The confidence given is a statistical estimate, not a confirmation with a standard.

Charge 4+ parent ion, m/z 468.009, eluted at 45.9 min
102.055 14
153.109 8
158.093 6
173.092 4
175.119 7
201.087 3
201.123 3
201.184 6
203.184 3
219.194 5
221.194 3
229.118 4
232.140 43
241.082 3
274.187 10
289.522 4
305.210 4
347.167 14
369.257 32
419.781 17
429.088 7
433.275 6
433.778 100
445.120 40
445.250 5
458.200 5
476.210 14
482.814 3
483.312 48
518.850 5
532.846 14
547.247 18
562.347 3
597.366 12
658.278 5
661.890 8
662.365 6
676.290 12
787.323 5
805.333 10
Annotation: y1 at 175.12 | y2 at 232.14 | y3 at 347.17 | y4 at 476.21 | y5 at 547.25 | y6 at 676.29 | y7 at 805.33 | b1++ at 369.26 | b2++ at 433.78 | b3++ at 483.31 | b4++ at 532.85 | b5++ at 597.37 | b6++ at 661.89 | y1-NH3 at 158.09 | y4-H2O at 458.20 | y6-H2O at 658.28 | y7-H2O at 787.32 | internal EA-CO at 173.09 | internal EA at 201.09 | internal EV-CO at 201.12 | internal EV at 229.12 | Imm-E at 102.06 | tag ion at 305.21
Peptide candidates:
1) (+304.21)-K(+304.21)EVVEEAEN(+0.98)GR (prob. 0.99)
PTMs: an iTRAQ 8-plex tag on the N-terminus, an iTRAQ 8-plex tag on K1 and deamidation on N9; Molecular formula: C65[13C]14H133N21[15N]2O28; Theoretical neutral mass: 1868.0101 Da; Explained intensity: 74%; Bonds covered: 10 of 10; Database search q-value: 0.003

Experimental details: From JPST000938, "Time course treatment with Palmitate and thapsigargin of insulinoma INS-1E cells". Species: Rattus rattus. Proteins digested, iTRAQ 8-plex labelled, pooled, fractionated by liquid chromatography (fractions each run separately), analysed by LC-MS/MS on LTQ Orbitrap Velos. Conditions of this sample: material: INS-1E insulinoma cells; strain: INS-1E. The digesting enzyme was trypsin. Fragmentation by HCD; spectra measured on LTQ Orbitrap Velos.